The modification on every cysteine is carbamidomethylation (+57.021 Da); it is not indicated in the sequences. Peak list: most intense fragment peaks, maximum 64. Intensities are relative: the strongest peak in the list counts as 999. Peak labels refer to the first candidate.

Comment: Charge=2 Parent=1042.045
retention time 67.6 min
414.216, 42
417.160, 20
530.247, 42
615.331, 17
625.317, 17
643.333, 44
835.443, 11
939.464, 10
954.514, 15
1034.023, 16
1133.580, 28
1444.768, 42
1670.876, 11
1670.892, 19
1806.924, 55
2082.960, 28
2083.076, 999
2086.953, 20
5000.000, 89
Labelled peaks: b3+ (414.216) | b5+ (625.317) | y15++ (835.443) | b8+ (939.464) | y16+ (1806.924) | precursor+ (2083.076)
Candidate peptides:
1) IYHPNINSNGAICLDILR, 50%
2) IYHPNINANGSICLDILR, 10%
3) none of these, 40%
Observed mass: 2082.075 Da

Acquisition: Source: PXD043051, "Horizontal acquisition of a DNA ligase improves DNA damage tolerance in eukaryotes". The sample derives from Adineta vaga. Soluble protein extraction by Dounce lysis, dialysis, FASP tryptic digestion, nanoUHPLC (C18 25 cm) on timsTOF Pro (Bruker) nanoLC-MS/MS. The sample: material: whole animal soluble protein extract. Proteolytic enzyme: trypsin. Mass spectrometer: timsTOF Pro.